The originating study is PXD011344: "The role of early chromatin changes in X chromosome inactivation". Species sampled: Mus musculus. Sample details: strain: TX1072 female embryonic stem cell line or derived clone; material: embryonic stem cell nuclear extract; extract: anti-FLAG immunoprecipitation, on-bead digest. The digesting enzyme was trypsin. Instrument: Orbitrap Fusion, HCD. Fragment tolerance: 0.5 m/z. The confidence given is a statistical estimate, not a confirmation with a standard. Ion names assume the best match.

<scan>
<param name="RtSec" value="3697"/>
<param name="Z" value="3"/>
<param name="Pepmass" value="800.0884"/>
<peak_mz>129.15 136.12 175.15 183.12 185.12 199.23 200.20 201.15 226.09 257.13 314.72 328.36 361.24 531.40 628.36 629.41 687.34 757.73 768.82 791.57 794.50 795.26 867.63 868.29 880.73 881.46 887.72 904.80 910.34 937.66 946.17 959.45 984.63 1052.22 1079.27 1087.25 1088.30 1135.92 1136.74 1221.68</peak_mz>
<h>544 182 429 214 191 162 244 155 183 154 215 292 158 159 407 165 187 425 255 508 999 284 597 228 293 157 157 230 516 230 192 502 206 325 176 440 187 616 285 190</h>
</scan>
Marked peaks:
  175.15 y1
  226.09 b2
  328.36 y6++
  757.73 y21+++
  794.50 precursor-H2O+++
  880.73 y16++
  1087.25 y20++
  1135.92 y21++
Call: KPANDITSQLEINFGDLGRPGR
Match probability: 0.90
Other candidates: none
Formula: C103H168N32O34
Theoretical neutral mass: 2397.2401 Da
Error: +1.4 ppm
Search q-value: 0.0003